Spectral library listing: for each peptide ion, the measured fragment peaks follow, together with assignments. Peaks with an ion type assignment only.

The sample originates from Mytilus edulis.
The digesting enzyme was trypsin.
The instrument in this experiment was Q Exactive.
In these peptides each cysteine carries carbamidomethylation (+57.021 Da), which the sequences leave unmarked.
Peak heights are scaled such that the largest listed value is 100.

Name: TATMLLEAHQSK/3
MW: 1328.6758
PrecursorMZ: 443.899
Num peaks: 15
101.071 34 Q immonium
102.055 15 E immonium
104.052 22 M immonium
110.071 36 H immonium
129.102 82 y1-H2O+
130.086 29 y1-NH3+
145.096 100 a2+
147.112 46 y1+
173.092 35 b2+
346.178 13 internal-TML
499.261 23 y4+
570.298 26 y5+
699.340 32 y6+
812.421 38 y7+
925.506 23 y8+
Confidence: 0.99

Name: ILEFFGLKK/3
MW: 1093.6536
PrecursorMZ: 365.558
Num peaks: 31
84.045 3 E-H2O immonium
84.081 13 K-NH3 immonium
86.096 100 L/I immonium
102.055 4 E immonium
120.080 44 F immonium
129.102 32 y1-H2O+
130.086 4 y1-NH3+
147.112 5 y1+
199.180 11 a2+
215.138 15 internal-LE-CO
227.174 3 b2+
242.186 3 internal-LK
243.133 9 internal-LE
249.123 9 internal-EF-CO
257.197 3 y2-H2O+
259.106 1 internal-EF-H2O
267.148 4 internal-FF-CO
275.207 11 y2+
277.116 1 internal-EF
295.142 3 internal-FF
296.694 2 y5++
299.205 1 internal-GLK
352.164 8 internal-FFG
370.226 1 y6++
388.289 2 y3+
425.743 5 y7-H2O++
445.312 15 y4+
592.379 12 y5+
739.447 13 y6+
850.486 2 y7-H2O+
868.488 6 y7+
Confidence: 0.99

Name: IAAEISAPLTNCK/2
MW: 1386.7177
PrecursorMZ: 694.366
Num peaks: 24
129.102 11 y1-H2O+
143.081 16 internal-AA
157.133 25 a2+
173.091 8 internal-AE-CO
183.112 10 internal-IS-H2O
185.128 56 b2+
201.086 22 internal-AE
201.123 15 internal-IS
211.144 10 internal-PL
256.164 31 b3+
272.123 24 internal-AAE
307.142 16 y2+
314.169 10 internal-AEI
357.212 15 a4+
385.207 25 b4+
421.185 19 y3+
522.232 25 y4+
715.344 13 y6-NH3+
732.368 100 y6+
803.403 31 y7+
890.435 63 y8+
1003.515 21 y9+
1132.556 9 y10+
1203.597 13 y11+
Confidence: 0.99

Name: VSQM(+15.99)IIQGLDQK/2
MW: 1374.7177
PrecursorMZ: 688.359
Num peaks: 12
101.071 85 Q immonium
129.102 100 y1-H2O+
130.085 36 y1-NH3+
147.112 71 y1+
257.160 31 y2-H2O+
275.170 40 y2+
390.197 28 y3+
560.304 66 y5+
671.334 41 b6-NH3+
801.442 73 y7+
914.528 34 y8+
1084.539 50 b10-NH3+
Confidence: 0.90

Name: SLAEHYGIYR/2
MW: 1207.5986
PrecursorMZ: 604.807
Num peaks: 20
84.044 12 E-H2O immonium
86.096 100 L/I immonium
102.055 8 E immonium
110.071 55 H immonium
136.075 22 Y immonium
143.117 21 internal-GI-CO
171.112 11 internal-GI
173.128 55 a2+
175.118 27 y1+
201.122 36 b2+
272.159 10 b3+
338.144 7 internal-AEH
404.706 24 y6++
504.747 9 y8++
508.285 28 y4+
538.257 7 b5+
671.347 42 y5+
808.408 30 y6+
937.446 18 y7+
1008.484 28 y8+
Confidence: 0.99